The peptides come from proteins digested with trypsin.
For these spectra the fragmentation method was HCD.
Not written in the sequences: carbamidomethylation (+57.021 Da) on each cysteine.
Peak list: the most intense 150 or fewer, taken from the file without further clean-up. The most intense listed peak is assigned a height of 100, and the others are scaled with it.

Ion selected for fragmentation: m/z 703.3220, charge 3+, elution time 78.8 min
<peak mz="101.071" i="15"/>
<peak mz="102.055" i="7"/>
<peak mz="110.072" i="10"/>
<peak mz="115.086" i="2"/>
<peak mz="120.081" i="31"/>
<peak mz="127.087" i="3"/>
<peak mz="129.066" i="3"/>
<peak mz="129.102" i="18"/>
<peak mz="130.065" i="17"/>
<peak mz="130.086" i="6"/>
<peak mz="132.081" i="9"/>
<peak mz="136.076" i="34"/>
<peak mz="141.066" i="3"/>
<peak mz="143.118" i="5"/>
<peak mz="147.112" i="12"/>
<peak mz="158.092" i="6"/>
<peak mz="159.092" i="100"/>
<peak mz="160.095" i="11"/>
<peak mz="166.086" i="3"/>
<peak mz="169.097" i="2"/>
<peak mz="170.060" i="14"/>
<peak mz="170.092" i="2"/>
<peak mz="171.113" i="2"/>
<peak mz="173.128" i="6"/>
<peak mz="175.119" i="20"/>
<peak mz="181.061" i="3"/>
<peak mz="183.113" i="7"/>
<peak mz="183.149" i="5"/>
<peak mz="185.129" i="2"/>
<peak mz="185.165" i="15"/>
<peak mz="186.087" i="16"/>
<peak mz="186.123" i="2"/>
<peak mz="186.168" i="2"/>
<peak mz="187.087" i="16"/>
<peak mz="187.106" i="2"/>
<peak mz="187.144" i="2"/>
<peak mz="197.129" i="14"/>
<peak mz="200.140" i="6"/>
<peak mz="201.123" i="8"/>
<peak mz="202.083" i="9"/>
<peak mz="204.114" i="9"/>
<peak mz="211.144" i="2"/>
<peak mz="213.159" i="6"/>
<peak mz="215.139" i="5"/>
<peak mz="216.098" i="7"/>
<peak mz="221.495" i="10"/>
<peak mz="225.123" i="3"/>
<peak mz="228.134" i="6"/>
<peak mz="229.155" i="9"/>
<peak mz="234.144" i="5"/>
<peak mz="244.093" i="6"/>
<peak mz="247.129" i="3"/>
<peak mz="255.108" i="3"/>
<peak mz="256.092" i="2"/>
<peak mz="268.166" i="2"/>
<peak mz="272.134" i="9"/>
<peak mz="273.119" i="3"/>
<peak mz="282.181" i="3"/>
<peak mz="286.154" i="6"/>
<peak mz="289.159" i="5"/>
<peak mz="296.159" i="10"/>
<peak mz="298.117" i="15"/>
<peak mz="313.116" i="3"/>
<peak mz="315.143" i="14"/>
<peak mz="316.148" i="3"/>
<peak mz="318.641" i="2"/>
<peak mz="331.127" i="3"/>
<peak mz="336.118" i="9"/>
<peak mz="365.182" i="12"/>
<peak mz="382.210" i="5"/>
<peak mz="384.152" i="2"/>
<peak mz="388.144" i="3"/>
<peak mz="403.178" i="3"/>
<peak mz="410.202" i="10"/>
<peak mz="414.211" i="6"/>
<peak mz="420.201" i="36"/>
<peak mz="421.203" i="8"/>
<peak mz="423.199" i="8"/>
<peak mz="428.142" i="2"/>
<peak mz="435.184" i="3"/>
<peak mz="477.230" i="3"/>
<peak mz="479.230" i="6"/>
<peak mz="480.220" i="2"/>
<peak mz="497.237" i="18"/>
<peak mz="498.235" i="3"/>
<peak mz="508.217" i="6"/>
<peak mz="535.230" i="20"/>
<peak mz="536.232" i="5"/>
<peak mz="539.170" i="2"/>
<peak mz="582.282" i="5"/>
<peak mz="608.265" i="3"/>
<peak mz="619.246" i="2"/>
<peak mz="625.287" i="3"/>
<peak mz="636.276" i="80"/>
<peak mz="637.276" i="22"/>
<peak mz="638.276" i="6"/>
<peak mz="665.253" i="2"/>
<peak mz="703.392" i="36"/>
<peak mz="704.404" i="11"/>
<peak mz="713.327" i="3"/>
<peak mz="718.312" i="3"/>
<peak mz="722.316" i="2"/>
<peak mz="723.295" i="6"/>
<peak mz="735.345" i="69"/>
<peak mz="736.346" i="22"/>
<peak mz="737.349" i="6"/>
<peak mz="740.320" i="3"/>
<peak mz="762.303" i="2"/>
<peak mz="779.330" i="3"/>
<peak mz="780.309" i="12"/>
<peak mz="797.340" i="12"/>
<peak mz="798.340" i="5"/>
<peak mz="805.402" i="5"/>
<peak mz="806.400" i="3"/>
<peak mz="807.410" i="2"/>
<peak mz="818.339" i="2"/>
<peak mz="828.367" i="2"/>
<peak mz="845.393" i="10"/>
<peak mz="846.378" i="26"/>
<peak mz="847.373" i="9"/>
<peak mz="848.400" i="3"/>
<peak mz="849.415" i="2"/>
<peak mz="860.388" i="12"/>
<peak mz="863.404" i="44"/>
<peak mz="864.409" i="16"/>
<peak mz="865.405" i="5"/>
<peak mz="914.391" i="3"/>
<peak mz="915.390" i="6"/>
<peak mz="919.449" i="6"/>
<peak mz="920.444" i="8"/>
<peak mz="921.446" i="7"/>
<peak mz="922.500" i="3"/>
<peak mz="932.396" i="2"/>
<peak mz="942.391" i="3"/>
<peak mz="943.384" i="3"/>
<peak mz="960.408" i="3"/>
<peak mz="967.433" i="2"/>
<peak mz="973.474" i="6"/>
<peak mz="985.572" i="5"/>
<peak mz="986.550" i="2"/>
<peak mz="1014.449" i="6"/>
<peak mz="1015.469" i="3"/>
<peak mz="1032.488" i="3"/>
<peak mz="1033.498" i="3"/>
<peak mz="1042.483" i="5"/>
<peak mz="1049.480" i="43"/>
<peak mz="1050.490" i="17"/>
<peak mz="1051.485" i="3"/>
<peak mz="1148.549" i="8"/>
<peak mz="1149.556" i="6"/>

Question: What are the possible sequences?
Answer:
1) [Gln->pyro-Glu]-QIANSQDGYVWQVTDMNR (0.99)

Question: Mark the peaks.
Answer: 175.119 (y1); 289.159 (y2); 420.201 (y3); 535.230 (y4); 636.276 (y5); 318.641 (y5(2+)); 735.345 (y6); 863.404 (y7); 1049.480 (y8); 1148.549 (y9); 225.123 (b2); 296.159 (b3); 410.202 (b4); 497.237 (b5); 625.287 (b6); 740.320 (b7); 797.340 (b8); 960.408 (b9); 158.092 (y1-17); 272.134 (y2-17); 403.178 (y3-17); 619.246 (y5-17); 718.312 (y6-17); 845.393 (y7-18); 846.378 (y7-17); 423.199 (y7-18(2+)); 608.265 (b6-17); 722.316 (b7-18); 723.295 (b7-17); 779.330 (b8-18); 780.309 (b8-17); 942.391 (b9-18); 943.384 (b9-17); 197.129 (a2); 268.166 (a3); 382.210 (a4); 173.128 (int. VT-28); 183.113 (int. VT-18); 185.129 (int. IA); 186.087 (int. AN); 200.140 (int. QV-28); 201.123 (int. VT); 202.083 (int. NS); 216.098 (int. SQ); 228.134 (int. QV); 244.093 (int. QD); 255.108 (int. ANS-18); 273.119 (int. ANS); 286.154 (int. VW); 313.116 (int. SQD-18); 315.143 (int. WQ); 316.148 (int. VTD); 331.127 (int. SQD); 336.118 (int. DGY); 388.144 (int. SQDG); 414.211 (int. VWQ); 435.184 (int. DGYV); 101.071 (Imm-Q); 136.076 (Imm-Y); 159.092 (Imm-W); 160.095 (Imm-W M+1); 421.203 (y3 M+1); 498.235 (b5 M+1); 536.232 (y4 M+1); 637.276 (y5 M+1); 638.276 (y5 M+2); 736.346 (y6 M+1); 737.349 (y6 M+2); 798.340 (b8 M+1); 864.409 (y7 M+1); 1050.490 (y8 M+1); 1051.485 (y8 M+2); 1149.556 (y9 M+1)

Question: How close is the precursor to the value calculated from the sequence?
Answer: The theoretical m/z is 703.3216, which gives an error of +0.6 ppm.

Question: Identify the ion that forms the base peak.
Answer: m/z 159.092, ion Imm-W, the immonium ion of tryptophan.

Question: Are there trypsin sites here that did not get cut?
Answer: Missed sites: 0.

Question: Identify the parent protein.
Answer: RNA-binding protein RO60 (RO60, P10155), residues 15 to 32.